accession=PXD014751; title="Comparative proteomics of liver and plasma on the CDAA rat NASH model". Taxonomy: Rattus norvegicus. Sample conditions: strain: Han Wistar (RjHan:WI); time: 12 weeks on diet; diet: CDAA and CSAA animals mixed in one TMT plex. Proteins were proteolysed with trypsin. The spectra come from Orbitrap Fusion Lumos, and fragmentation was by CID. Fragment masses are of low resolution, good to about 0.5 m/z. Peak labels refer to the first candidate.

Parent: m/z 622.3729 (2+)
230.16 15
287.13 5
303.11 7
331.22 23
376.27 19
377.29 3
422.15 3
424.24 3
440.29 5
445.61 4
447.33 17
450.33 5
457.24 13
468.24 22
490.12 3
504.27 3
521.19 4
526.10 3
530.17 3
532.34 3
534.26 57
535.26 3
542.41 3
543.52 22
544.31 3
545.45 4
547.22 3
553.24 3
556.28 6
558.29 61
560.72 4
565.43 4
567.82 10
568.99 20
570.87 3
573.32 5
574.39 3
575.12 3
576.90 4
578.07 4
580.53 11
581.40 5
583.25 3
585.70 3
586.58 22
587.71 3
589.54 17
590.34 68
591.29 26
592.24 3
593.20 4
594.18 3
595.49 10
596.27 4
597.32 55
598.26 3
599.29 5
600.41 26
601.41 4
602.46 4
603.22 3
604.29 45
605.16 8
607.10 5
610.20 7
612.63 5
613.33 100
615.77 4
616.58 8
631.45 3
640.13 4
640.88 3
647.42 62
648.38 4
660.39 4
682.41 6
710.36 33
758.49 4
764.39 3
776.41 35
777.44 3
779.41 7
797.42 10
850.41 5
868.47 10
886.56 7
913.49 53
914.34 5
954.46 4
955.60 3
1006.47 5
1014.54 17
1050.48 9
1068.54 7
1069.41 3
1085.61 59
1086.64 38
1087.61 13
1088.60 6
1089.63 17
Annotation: p-H2O²⁺ = 613.33; y4 = 647.42; y3 = 534.26; b3 = 597.32; y6 = 913.49; y5 = 776.41; b4 = 710.36; b1 = 331.22; b2 = 468.24; y1 = 376.27; y2 = 447.33; y6²⁺ = 457.24; b5 = 797.42; b6 = 868.47; b5-H2O = 779.41; a1 = 303.11; a4 = 682.41; b6-H2O = 850.41; y6 iso1 = 914.34; b2-H2O = 450.33; a2 = 440.29; y5-H2O = 758.49; y4 iso1 = 648.38; y3 iso1 = 535.26; y1 iso1 = 377.29; b3 iso1 = 598.26; y5 iso1 = 777.44
Proposed sequence: (tmt)-THEISAK(tmt), secure
Modifications: a TMT 6/10/11-plex tag on the N-terminus and a TMT 6/10/11-plex tag on K7; Error: -2.0 ppm; Cleavages seen: 6 of 6; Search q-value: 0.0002; Organism: Rattus norvegicus; Measured neutral mass: 1242.731 Da